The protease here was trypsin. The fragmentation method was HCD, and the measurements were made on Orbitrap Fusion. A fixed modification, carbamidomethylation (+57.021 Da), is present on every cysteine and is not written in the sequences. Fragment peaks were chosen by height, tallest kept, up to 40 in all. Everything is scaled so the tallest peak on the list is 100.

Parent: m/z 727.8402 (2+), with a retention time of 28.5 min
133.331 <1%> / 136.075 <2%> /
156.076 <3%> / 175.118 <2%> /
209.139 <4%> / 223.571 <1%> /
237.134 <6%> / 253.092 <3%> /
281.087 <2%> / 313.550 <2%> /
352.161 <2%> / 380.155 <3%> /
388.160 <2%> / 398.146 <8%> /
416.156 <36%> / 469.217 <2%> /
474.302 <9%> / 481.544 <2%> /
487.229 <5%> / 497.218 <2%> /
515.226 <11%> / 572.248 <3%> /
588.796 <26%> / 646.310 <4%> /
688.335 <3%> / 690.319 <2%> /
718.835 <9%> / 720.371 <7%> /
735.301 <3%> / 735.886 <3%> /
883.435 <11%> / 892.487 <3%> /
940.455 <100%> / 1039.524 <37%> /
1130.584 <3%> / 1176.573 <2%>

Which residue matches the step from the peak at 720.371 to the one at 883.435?
Gap: 163.064 | Match: tyrosine (Y) | Residue mass: 163.063

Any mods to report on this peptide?
No reportable modification.

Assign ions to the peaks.
136.075 Y immonium
175.118 y1
209.139 internal HV-CO
237.134 internal HV
253.092 internal DH
352.161 internal DHV
388.160 a3
398.146 b3-H2O
416.156 b3
474.302 y4
487.229 a4
497.218 b4-H2O
515.226 b4
572.248 b5
588.796 y10++
646.310 y11++
718.835 precursor-H2O++
720.371 y6
735.301 b6
883.435 y7
940.455 y8
1039.524 y9
1176.573 y10

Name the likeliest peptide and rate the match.
YDHVGYMDVISR [99%]